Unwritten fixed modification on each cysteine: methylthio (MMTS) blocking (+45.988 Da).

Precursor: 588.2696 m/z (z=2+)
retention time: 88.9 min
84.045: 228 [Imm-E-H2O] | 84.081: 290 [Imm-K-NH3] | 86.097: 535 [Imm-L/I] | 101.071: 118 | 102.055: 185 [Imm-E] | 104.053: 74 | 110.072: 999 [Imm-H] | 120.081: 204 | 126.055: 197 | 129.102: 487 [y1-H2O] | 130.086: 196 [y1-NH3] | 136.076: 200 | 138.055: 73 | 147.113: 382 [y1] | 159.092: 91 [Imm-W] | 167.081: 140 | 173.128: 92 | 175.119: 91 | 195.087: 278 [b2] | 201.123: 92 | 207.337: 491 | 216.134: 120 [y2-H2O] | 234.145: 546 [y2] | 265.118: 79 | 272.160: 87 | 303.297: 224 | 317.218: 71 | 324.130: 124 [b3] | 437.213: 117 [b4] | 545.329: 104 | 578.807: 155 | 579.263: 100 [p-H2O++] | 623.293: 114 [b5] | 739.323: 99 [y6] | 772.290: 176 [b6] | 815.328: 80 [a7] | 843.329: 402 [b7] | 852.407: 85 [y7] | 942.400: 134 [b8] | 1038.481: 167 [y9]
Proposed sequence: HGELWCAVSK
Match confidence: secure
Modified residues: only the fixed ones | Intensity explained: 70% | Bond coverage: 9 of 9 | Source protein: Pre-mRNA-processing factor 6 (Prpf6, Q91YR7) | Measured neutral mass: 1174.525 Da | Order not fixed by the main ion series: none

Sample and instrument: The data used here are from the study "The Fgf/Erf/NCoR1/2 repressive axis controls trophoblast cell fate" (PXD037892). The sample under study is from Mus musculus. Conditions of this sample: strain: TSGFP trophoblast stem cell line; material: trophoblast stem cells; genotype: Tbl1x-3xFlag overexpression; treatment: PD0325901; dose: 3 µM; extract: anti-FLAG co-immunoprecipitation of nuclear extract, on-bead digest; method: Q Exactive HF. Enzymatic digestion was performed using trypsin. Peptide fragmentation: HCD.